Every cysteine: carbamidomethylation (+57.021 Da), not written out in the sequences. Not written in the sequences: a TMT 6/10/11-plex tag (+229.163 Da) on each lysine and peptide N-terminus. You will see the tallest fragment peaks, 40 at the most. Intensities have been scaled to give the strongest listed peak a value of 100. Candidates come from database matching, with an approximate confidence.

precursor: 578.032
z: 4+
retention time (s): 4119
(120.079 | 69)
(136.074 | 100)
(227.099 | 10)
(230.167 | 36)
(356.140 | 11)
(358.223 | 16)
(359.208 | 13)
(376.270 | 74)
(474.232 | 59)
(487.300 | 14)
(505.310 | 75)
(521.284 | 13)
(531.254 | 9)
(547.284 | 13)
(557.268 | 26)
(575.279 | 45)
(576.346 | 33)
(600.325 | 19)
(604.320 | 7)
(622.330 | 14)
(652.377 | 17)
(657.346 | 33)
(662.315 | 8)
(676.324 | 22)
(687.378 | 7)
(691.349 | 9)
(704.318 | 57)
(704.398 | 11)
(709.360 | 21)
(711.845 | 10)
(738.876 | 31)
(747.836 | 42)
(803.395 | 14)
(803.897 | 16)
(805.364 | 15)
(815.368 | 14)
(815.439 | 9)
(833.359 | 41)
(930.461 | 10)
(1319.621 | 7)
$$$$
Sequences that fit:
#1 EDTEEYNLRDYFEK - 99%
Matched intensity: 81% | Bond coverage: 12 of 13 | Residues whose order the peaks leave open: L8-R9
Annotation: 136.074: Y immonium; 505.310: y2; 376.270: y1; 120.079: F immonium; 474.232: b2; 704.318: b4; 575.279: b3; 747.836: b10^2+; 833.359: b5; 230.167: cleaved tag; 657.346: y8^2+; 738.876: y9^2+; 557.268: b3-H2O; 676.324: a4; 600.325: y7^2+; 652.377: y3; 803.897: y10^2+ M+1; 805.364: a5; 487.300: y2-H2O; 803.395: y10^2+; 547.284: a3; 359.208: b1; 930.461: y5; 815.439: y4

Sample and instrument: The sample analysed here came from Mus musculus. Conditions of this sample: run type: fraction series; material: striatum; mixed conditions: vehicle + L-dopa and sitagliptin + L-dopa; fraction: fraction 05. The peptides come from proteins digested with trypsin. Precursors were fragmented using HCD; instrument: Orbitrap Exploris 240.